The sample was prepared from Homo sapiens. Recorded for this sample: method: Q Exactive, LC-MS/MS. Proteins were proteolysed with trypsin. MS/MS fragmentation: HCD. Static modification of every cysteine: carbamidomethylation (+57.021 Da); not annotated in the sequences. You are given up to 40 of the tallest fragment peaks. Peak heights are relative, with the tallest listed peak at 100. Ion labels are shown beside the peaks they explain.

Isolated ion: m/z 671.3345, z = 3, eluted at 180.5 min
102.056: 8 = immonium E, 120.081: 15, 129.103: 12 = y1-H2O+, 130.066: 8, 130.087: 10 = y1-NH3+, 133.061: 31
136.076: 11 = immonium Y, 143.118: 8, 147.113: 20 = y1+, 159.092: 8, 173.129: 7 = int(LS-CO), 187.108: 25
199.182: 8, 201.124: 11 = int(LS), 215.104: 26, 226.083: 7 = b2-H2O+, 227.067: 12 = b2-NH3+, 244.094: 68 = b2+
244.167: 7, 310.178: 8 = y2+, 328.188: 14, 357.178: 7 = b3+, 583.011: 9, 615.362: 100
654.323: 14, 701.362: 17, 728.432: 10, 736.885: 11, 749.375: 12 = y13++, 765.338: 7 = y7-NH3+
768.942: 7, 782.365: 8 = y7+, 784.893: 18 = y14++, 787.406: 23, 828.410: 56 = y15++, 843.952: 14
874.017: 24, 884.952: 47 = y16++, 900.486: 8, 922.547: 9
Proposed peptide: DQLSASMRDLIQGAESYK (fairly confident, 90%)
Theoretical neutral mass: 2010.9681 Da; Mass error: +6.8 ppm; Explained intensity: 46%; Bonds covered: 7 of 17; Taxon: Homo sapiens; Observed mass: 2010.982 Da; Order taken from the database: D1-Q2, S6-I11, Q12-S16